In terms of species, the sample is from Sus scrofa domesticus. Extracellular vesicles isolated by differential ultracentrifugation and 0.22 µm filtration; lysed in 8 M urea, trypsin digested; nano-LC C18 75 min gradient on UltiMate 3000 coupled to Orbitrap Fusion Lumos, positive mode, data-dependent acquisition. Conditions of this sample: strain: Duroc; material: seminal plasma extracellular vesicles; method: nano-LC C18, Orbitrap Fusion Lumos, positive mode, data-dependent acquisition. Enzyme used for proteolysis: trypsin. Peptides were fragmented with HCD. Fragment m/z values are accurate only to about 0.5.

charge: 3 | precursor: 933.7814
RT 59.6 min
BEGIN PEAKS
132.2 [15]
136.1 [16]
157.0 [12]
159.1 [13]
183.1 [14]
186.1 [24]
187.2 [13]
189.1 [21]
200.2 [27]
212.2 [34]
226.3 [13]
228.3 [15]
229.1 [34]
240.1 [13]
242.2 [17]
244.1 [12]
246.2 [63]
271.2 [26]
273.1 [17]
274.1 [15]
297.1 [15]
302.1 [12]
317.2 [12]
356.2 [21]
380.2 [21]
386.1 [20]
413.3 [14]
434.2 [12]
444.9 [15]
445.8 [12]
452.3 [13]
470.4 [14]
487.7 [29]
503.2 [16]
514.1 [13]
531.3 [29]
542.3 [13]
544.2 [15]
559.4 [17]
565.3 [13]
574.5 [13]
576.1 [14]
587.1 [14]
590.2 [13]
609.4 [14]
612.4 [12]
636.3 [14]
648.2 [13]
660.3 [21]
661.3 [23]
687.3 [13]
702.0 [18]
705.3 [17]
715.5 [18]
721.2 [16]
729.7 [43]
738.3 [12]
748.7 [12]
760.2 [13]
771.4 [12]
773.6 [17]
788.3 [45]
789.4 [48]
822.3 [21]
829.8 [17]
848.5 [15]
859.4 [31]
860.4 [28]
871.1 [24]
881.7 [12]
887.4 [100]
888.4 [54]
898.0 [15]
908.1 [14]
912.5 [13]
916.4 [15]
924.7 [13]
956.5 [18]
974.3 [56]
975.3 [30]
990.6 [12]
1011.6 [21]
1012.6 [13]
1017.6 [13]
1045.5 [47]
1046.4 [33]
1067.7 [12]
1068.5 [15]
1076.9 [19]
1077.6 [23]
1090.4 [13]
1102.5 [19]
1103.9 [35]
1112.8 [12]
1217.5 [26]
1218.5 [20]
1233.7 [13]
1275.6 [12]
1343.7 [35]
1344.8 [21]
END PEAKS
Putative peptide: RNPYEQVSAGN[Deamidated]GGGSLSYSNLAATSANL
Probability correct: 0.95
Not ruled out: none
Calculated monoisotopic mass: 2798.3107 Da; Precursor error: +4.2 ppm; Residues the ladder does not order: R1-N2, P3-Y4, G12-S15, L16-A22, A23-S25
Peak annotations:
- 132.2: y1
- 246.2: y2
- 317.2: y3
- 576.1: y6
- 271.2: b2
- 531.3: b4
- 660.3: b5
- 788.3: b6
- 887.4: b7
- 974.3: b8
- 487.7: b8++
- 1045.5: b9
- 1102.5: b10
- 1217.5: b11
- 609.4: b11++
- 738.3: b15++
- 1112.8: b22++
- 229.1: y2-NH3
- 956.5: b8-H2O
- 1011.6: b20-H2O++
- 859.4: a7
- 136.1: immonium Y
- 888.4: b7 isotope
- 975.3: b8 isotope
- 1046.4: b9 isotope
- 1218.5: b11 isotope